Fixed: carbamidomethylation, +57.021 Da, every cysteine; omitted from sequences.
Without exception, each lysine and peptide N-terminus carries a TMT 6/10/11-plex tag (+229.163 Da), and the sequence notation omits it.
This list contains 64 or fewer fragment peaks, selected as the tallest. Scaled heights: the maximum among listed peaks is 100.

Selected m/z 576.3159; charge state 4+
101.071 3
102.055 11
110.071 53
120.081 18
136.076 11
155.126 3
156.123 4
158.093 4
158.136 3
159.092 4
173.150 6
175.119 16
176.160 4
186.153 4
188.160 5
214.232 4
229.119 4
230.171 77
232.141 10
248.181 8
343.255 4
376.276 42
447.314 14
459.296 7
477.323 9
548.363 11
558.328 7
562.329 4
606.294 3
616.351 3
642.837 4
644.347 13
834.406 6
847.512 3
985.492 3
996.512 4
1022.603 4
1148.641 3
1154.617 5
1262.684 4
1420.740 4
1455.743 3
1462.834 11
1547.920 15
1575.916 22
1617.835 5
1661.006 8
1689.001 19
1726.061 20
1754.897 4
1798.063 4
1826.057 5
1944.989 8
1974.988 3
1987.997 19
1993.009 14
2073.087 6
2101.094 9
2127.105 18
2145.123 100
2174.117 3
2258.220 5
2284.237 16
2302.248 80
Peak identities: nothing assigned
Top candidate: unidentified
Precursor neutral mass: 2301.234 Da

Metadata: Source organism: Homo sapiens. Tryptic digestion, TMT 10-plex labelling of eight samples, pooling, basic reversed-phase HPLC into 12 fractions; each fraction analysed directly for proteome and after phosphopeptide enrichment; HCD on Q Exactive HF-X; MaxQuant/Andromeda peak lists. Conditions of this sample: strain: iPSC line with NKX2-1 GFP and SFTPC tdTomato reporters; material: iPSC-derived alveolar epithelial type 2 cells; genotype: doxycycline-inducible KRAS G12D in AAVS1; extract: whole proteome; tmt mix: doxycycline vs vehicle. The enzyme used for digestion was trypsin. Acquired on Q Exactive HF-X. Peaks come from MaxQuant's processed lists, in which most multiply charged fragments are given as 1+.